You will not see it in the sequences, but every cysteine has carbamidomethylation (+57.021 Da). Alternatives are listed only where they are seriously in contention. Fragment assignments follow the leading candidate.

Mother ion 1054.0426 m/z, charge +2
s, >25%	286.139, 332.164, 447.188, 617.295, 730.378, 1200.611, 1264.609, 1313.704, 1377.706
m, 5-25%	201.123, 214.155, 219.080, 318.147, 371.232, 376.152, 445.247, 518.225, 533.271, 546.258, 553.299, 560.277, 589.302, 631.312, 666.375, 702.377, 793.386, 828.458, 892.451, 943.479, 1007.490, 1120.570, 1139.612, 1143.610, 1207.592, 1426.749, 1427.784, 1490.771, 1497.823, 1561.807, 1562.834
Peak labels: 533.27 -> y5, 793.39 -> y7, 892.45 -> y8, 1007.49 -> y9, 1120.57 -> y10, 1207.59 -> y11, 1264.61 -> y12, 1377.71 -> y13, 1490.77 -> y14, 1561.81 -> y15, 286.14 -> b3, 546.26 -> b5, 617.30 -> b6, 730.38 -> b7, 1427.78 -> b14, 828.46 -> y8-CH4SO, 943.48 -> y9-CH4SO, 1200.61 -> y12-CH4SO, 1313.70 -> y13-CH4SO, 1497.82 -> y15-CH4SO, 553.30 -> b6-CH4SO, 666.38 -> b7-CH4SO, 589.30 -> a6, 201.12 -> internal-SI, 219.08 -> internal-M[Oxidation]A, 318.15 -> internal-IM[Oxidation]G, 332.16 -> internal-IM[Oxidation]A, 376.15 -> internal-DIM[Oxidation], 445.25 -> internal-IM[Oxidation]AI, 447.19 -> internal-ADIM[Oxidation]
Possible peptides: {"VADIM[Oxidation]AILGSIDVIM[Oxidation]GSVDR": "firm"}
PTMs: oxidation on M5 and oxidation on M15; Error: +0.3 ppm; Matched intensity: 87%; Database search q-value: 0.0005; Measured neutral mass: 2106.071 Da

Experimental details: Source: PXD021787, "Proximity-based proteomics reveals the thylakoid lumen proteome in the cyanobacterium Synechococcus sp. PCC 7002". Species in the dataset: Synechococcus sp. and Picosynechococcus sp. PCC 7002. Sample details: strain: PCC 7002; material: cells; medium: A+ medium, 37 °C, continuous light; treatment: biotin-phenol 2.5 mM 30 min then H2O2 10 mM 1 min (APEX2 labelling); extract: streptavidin enrichment of biotinylated proteins, on-bead trypsin digest. Peptides were generated by digestion with trypsin. Measured on Q Exactive HF-X. The software merged each recognised isotope cluster into one peak at charge 1.